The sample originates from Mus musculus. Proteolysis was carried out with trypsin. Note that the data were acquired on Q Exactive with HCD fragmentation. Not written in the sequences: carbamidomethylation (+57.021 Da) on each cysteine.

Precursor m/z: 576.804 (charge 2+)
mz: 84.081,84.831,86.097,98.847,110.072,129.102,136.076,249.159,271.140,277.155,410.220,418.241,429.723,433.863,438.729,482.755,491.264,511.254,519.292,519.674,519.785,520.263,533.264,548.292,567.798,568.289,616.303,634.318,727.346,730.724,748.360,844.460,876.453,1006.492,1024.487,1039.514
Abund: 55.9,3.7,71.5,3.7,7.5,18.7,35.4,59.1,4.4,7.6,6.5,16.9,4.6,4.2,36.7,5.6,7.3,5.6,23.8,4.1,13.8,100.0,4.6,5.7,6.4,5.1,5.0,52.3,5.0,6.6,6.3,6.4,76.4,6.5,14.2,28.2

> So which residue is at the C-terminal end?
K = lysine.

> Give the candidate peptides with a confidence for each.
IYK(+114.04)TDRDK
Conf.: 0.99

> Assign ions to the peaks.
84.081 (imm K-NH3), 86.097 (imm L/I), 129.102 (y1-H2O), 136.076 (imm Y), 249.159 (a2), 277.155 (b2), 418.241 (y3), 429.723 (y6-H2O^2+), 438.729 (y6^2+), 511.254 (y7-H2O^2+), 519.292 (b3), 520.263 (y7^2+), 533.264 (y4), 567.798 (parent-H2O^2+), 568.289 (parent-NH3^2+), 616.303 (y5-H2O), 634.318 (y5), 876.453 (y6), 1006.492 (b7), 1039.514 (y7)

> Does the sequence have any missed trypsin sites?
n = 1; after R6.

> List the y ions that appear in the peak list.
y3, y4, y5, y6 and y7.